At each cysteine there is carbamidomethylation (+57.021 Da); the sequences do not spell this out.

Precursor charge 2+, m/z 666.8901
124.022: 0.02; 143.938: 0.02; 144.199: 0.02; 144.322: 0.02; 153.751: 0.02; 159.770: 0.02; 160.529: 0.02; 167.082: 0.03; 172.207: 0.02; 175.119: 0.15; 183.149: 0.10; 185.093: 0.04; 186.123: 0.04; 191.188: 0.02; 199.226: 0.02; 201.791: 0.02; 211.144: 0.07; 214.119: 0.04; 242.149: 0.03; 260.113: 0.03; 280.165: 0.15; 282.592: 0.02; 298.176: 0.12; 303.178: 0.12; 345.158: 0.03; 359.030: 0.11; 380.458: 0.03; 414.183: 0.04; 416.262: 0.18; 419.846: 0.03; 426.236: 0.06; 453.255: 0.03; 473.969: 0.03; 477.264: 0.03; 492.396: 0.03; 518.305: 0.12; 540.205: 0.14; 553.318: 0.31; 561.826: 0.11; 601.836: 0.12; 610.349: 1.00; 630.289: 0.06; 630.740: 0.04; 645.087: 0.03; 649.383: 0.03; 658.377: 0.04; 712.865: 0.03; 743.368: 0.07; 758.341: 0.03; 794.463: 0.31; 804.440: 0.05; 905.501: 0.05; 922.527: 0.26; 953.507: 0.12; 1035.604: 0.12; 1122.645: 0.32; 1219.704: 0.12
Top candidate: IPSLQQLHLQR, confident
Chemical formula: C59H101N19O16 | Monoisotopic mass: 1331.7674 Da | Mass error: -1.3 ppm | Matched intensity: 77% | Protein's organism: Homo sapiens
Peak labels:
175.119,y1 +R
303.178,y2 +Q
416.262,y3 +L
553.318,y4 +H
794.463,y6 +QL
922.527,y7 +Q
1035.604,y8 +L
518.305,y8²⁺
1122.645,y9 +S
561.826,y9²⁺
1219.704,y10 +P
610.349,y10²⁺
211.144,b2 +IP
298.176,b3 +S
649.383,y5-NH3
905.501,y7-NH3
453.255,y7-NH3²⁺
601.836,y10-NH3²⁺
280.165,b3-H2O
183.149,a2
658.377,parent-NH3²⁺
167.082,PS-H2O internal
185.093,PS internal
242.149,LQ internal
426.236,PSLQ internal

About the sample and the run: Derived from Homo sapiens. Cleavage enzyme: trypsin. The technique used to fragment the peptides was HCD.